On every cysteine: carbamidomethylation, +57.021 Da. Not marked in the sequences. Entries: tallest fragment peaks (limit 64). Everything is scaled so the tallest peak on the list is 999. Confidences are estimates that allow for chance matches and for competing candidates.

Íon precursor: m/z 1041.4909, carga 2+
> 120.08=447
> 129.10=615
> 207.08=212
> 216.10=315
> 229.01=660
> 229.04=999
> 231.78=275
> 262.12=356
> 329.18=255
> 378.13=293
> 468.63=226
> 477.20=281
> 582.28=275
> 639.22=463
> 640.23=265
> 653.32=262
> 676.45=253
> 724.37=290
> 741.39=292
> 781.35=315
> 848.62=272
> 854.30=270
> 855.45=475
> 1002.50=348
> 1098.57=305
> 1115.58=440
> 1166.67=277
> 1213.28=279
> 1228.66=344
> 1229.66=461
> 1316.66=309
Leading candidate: KNENLAANFLLSQNFDDE, probability 90%
Modified residues: none; Theoretical neutral mass: 2080.9702 Da; Intensity explained: 47%; Backbone bonds with an ion: 6 of 17; Taxon: Homo sapiens; Observed mass: 2080.967 Da
Explained peaks: [(120.08, "imm F"), (329.18, "int LSQ"), (378.13, "int FDD"), (582.28, "b5-NH3"), (639.22, "y5"), (653.32, "b6-NH3"), (724.37, "b7-NH3"), (741.39, "b7"), (854.30, "y7"), (855.45, "b8"), (1002.50, "b9"), (1098.57, "b10-NH3"), (1115.58, "b10"), (1228.66, "b11"), (1229.66, "b11+i")]

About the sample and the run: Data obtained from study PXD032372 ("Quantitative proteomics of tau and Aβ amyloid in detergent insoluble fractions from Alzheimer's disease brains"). Material from Homo sapiens was analysed. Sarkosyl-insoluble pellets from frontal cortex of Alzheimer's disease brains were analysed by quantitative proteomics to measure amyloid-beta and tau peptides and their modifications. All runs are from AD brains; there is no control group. Peptides were produced with Lys-N as the protease. Setup: Orbitrap Eclipse, HCD.